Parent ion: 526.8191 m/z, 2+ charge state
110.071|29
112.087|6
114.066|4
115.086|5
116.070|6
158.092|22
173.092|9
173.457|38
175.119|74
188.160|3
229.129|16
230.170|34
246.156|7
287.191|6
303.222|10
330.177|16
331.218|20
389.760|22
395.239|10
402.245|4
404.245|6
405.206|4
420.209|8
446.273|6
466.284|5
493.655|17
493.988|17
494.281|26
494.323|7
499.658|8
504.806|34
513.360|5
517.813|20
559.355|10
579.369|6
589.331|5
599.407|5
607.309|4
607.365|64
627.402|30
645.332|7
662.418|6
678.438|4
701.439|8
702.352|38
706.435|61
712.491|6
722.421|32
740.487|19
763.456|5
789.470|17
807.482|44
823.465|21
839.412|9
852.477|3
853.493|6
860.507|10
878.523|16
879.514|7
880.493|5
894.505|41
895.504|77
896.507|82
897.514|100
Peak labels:
175.119  y1
246.156  y2
446.273  y4
559.355  y5
722.421  y6
331.218  b1
494.281  b2
607.365  b3
706.435  b4
807.482  b5
878.523  b6
158.092  y1-NH3
229.129  y2-NH3
330.177  y3-NH3
789.470  b5-H2O
860.507  b6-H2O
303.222  a1
466.284  a2
579.369  a3
678.438  a4
517.813  precursor-H2O^2
112.087  imm(R-NH3)
230.170  tag ion
Putative IDs:
1. [TMT6plex]-TYLVTAR | almost certain, 99%
Modifications: a TMT 6/10/11-plex tag on the N-terminus; Calculated mass: 1051.6229 Da; Precursor mass error: +0.7 ppm; Observed mass: 1051.624 Da; Order not fixed by the main ion series: none
Probably mixed in: [TMT6plex]-LIGNIHGNEVAGR, 3+, precursor 526.97. Ions: y4 402.245, b3 513.360, b4 627.402, y6 645.332, y7 702.352, b5 740.487, y8 839.412

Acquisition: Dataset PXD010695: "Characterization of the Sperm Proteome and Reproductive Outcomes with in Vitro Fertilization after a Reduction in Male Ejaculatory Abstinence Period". The sample originates from Homo sapiens. Digestion was done with trypsin. The spectra come from Orbitrap Fusion, and fragmentation was by HCD.